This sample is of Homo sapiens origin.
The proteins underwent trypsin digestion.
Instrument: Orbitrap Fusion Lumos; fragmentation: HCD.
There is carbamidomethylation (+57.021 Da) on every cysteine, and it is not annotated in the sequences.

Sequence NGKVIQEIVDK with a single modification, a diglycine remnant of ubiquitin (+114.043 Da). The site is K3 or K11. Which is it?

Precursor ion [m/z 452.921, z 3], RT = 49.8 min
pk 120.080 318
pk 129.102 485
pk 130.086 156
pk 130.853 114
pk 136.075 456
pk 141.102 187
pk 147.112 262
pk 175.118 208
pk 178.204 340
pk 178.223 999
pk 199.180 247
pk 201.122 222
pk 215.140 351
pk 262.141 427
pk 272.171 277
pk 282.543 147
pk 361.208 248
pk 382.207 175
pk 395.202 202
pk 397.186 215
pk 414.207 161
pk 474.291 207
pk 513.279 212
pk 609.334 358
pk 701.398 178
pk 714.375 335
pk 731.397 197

The ion evidence from y1 at 147.112, y2 at 262.141 and y3 at 361.208 matches a modified K3 and not a modification on K11. Localized to K3: NGK(gg)VIQEIVDK.

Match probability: 0.99
Annotation: 129.102 y1-H2O, 130.086 y1-NH3, 147.112 y1, 262.141 y2, 361.208 y3, 397.186 b3-NH3, 414.207 b3, 474.291 y4, 513.279 b4, 609.334 b5-NH3, 714.375 y6-NH3, 731.397 y6